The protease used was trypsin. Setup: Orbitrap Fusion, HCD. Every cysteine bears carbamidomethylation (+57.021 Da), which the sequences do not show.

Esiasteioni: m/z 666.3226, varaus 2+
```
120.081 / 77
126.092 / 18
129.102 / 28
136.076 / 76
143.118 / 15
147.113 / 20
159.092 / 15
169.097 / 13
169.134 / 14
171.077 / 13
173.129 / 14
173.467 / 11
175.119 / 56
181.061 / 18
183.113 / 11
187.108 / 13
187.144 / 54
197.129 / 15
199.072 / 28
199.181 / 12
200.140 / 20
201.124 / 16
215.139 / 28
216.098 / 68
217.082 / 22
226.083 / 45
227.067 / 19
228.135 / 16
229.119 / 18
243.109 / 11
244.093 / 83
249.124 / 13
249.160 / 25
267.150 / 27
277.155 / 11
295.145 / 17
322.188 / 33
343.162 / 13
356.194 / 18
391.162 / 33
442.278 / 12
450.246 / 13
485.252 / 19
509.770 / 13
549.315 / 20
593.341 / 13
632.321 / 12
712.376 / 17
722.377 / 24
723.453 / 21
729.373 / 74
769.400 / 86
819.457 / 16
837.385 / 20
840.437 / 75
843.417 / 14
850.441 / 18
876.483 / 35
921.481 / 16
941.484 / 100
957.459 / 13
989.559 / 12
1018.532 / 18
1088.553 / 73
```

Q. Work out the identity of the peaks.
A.
- 175.12: y1 +R
- 322.19: y2 +F
- 450.25: y3 +Q
- 549.32: y4 +V
- 712.38: y5 +Y
- 769.40: y6 +G
- 840.44: y7 +A
- 941.48: y8 +T
- 1088.55: y9 +F
- 244.09: b2 +NE
- 391.16: b3 +F
- 226.08: b2-H2O
- 227.07: b2-NH3
- 216.10: a2
- 200.14: internal-VQ-CO
- 228.14: internal-VQ
- 249.12: internal-FT
- 120.08: imm F
- 136.08: imm Y

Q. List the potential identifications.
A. NEFTAGYVQFR, probability 0.99
Likely co-fragmented peptide: EDENNPFYFR (2+, m/z 665.79): y3 485.25, y4 632.32, y5 729.37, y6 843.42, y7 957.46